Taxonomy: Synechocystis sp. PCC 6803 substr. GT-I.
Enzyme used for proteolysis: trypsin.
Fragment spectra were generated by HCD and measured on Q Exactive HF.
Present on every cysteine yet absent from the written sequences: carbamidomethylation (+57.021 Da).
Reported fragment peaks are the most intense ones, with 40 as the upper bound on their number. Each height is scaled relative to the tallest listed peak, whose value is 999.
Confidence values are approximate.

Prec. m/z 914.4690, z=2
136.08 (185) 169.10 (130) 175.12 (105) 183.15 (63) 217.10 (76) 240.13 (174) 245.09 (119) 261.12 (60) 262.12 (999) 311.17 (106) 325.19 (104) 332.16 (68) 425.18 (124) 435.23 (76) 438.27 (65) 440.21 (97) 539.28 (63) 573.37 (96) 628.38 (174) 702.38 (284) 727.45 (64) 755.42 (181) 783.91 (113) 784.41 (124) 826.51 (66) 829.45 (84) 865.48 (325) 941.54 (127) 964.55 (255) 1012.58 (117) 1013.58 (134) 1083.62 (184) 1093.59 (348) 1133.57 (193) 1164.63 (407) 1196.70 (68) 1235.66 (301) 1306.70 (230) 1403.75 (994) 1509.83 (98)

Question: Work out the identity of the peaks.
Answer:
y1: 175.12
y5: 573.37
y7: 865.48
y8: 964.55
y9: 1093.59
y10: 1164.63
y11: 1235.66
y12: 1306.70
y13: 1403.75
y13 2+: 702.38
y14 2+: 783.91
b2: 262.12
b3: 425.18
b2-NH3: 245.09
int PA: 169.10
int PAA: 240.13
int YP: 261.12
int PAAA: 311.17
int YPA: 332.16
int PAAAE: 440.21
int PAAAEV: 539.28
Y immonium: 136.08
y14 2+ isotope: 784.41

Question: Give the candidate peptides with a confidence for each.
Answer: FNYPAAAEVYETLLAR, almost certain

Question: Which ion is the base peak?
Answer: The ion observed at m/z 262.12 is b2. It represents the first 2 residues (FN), charge 1+.

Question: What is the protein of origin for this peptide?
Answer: Slr1196 protein (slr1196, P73344), residues 228 to 243.

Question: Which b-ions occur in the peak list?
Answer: b2 and b3.

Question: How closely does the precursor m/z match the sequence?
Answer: The calculated value is m/z 914.4674, and the resulting error is +1.7 ppm.